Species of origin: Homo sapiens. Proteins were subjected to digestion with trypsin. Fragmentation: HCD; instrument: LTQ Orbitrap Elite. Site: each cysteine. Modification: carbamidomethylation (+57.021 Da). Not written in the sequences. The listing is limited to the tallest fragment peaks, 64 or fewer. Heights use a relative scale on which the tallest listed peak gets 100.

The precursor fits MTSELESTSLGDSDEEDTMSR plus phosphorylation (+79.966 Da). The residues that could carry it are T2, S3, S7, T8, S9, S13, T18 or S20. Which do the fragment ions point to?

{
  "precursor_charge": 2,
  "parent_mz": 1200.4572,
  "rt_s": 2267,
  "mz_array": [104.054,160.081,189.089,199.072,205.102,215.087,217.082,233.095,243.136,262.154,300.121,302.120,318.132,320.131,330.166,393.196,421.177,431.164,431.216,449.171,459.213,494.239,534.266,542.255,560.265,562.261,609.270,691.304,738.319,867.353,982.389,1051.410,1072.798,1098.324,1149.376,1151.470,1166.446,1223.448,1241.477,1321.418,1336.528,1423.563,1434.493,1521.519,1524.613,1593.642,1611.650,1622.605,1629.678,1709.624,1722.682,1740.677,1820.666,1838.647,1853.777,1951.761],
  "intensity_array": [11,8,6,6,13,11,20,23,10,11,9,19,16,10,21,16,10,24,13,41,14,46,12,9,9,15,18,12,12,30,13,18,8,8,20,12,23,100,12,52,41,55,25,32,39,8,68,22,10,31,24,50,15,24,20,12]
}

Looking at y9 at 1149.376, y11 at 1321.418 and y12 at 1434.493, the match is with S13, not with S9. Checked against y11 at 1321.418, y12 at 1434.493 and y13 at 1521.519: S13 fits, no fit for T8. The fragment evidence, y4 at 494.239, y5 at 609.270 and y7 at 867.353, agrees with S13 but not with T18. The site is S13, and the peptide is written MTSELESTSLGDS(+79.97)DEEDTMSR.

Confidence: confident
Assigned peaks: 104.054 M immonium, 189.089 int TS, 199.072 int SE-18, 205.102 a2, 215.087 b2-18, 217.082 int SE, 233.095 b2, 243.136 int EL, 262.154 y2, 300.121 int TSE-18, 302.120 b3-18, 318.132 int TSE, 320.131 b3, 330.166 int SEL, 393.196 y3, 421.177 a4, 431.164 b4-18, 431.216 int TSEL, 449.171 b4, 459.213 int SELE, 494.239 y4, 534.266 a5, 562.261 b5, 609.270 y5, 691.304 b6, 738.319 y6, 867.353 y7, 982.389 y8, 1051.410 y9-98, 1149.376 y9, 1151.470 parent-98^2, 1166.446 y10-98, 1223.448 y11-98, 1321.418 y11, 1336.528 y12-98, 1423.563 y13-98, 1434.493 y12, 1521.519 y13, 1524.613 y14-98, 1611.650 y15-98, 1622.605 y14, 1709.624 y15, 1740.677 y16-98, 1820.666 y16-18, 1838.647 y16, 1853.777 y17-98, 1951.761 y17